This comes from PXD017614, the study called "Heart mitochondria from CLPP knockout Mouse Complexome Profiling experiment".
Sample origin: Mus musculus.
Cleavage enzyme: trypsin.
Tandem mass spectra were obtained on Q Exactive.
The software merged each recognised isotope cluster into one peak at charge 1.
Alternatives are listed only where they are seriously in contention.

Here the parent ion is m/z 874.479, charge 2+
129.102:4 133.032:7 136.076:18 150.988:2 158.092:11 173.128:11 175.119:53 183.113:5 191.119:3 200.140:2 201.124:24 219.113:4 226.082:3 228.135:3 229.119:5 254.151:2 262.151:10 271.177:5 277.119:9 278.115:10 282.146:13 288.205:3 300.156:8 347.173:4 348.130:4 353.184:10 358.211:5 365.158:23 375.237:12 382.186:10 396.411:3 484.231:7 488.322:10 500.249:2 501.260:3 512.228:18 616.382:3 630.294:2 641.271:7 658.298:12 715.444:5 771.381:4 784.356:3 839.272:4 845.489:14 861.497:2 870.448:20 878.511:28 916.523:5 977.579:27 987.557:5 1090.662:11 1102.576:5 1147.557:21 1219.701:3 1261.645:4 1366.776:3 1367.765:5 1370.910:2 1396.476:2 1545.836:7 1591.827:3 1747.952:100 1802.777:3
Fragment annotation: 175.119 -> y1 | 288.205 -> y2 | 375.237 -> y3 | 488.322 -> y4 | 715.444 -> y6 | 878.511 -> y7 | 977.579 -> y8 | 1090.662 -> y9 | 1219.701 -> y10 | 1366.776 -> y11 | 226.082 -> b2 | 382.186 -> b3 | 658.298 -> b5 | 771.381 -> b6 | 870.448 -> b7 | 1147.557 -> b9 | 158.092 -> y1-NH3 | 271.177 -> y2-NH3 | 358.211 -> y3-NH3 | 861.497 -> y7-NH3 | 365.158 -> b3-NH3 | 512.228 -> b4-NH3 | 641.271 -> b5-NH3 | 1747.952 -> precursor | 173.128 -> int LS-CO | 183.113 -> int LS-H2O | 200.140 -> int NL-CO | 201.124 -> int LS | 228.135 -> int NL | 277.119 -> int FE | 278.115 -> int YN | 136.076 -> immonium Y
Ranking:
1) [Gln->pyro-Glu]-QNRFEIVYNLLSLR, confident, 99%
Modified residues: cyclisation to pyroglutamate on the N-terminus
Chemical formula: C80H126N22O22
Matched intensity: 75%
Organism: Mus musculus